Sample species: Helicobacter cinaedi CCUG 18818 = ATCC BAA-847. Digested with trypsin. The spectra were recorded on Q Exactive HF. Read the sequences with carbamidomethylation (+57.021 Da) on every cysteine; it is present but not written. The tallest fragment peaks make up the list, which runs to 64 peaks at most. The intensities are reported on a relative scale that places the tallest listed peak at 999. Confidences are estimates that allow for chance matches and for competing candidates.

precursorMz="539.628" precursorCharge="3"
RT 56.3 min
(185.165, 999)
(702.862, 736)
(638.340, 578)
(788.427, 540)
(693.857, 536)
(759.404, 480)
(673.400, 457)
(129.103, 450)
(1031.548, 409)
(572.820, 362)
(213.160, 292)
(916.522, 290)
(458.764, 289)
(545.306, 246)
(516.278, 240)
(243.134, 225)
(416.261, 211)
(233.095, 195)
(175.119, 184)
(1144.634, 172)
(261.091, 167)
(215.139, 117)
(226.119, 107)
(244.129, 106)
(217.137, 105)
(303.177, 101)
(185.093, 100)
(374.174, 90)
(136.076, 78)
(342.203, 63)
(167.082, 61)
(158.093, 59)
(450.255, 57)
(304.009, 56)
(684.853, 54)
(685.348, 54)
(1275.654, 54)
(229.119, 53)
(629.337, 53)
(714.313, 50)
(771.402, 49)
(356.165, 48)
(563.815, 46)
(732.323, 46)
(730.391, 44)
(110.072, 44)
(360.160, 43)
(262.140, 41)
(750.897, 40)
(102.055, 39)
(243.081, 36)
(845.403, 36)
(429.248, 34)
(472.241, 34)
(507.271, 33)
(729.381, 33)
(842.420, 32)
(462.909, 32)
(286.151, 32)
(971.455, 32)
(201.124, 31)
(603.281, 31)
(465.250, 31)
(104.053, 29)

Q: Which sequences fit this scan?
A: VLEMLDKDKEIQR, 0.99

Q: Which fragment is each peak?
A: 102.055 E immonium | 104.053 M immonium | 158.093 y1-NH3+ | 175.119 y1+ | 185.165 a2+ | 201.124 int(LD-CO) | 213.160 b2+ | 215.139 int(LE-CO) | 229.119 int(LD) | 233.095 int(EM-CO) | 243.081 int(EM-H2O) | 243.134 int(LE) | 244.129 int(DK) | 261.091 int(EM) | 286.151 y2-NH3+ | 303.177 y2+ | 342.203 b3+ | 356.165 int(LEM-H2O) | 360.160 int(MLD) | 374.174 int(LEM) | 416.261 y3+ | 450.255 y7-NH3++ | 458.764 y7++ | 472.241 int(LDKD) | 507.271 y8-H2O++ | 516.278 y8++ | 545.306 y4+ | 563.815 y9-H2O++ | 572.820 y9++ | 629.337 y10-H2O++ | 638.340 y10++ | 673.400 y5+ | 693.857 y11-H2O++ | 702.862 y11++ | 750.897 y12-NH3++ | 759.404 y12++ | 771.402 y6-NH3+ | 788.427 y6+ | 916.522 y7+ | 1031.548 y8+ | 1144.634 y9+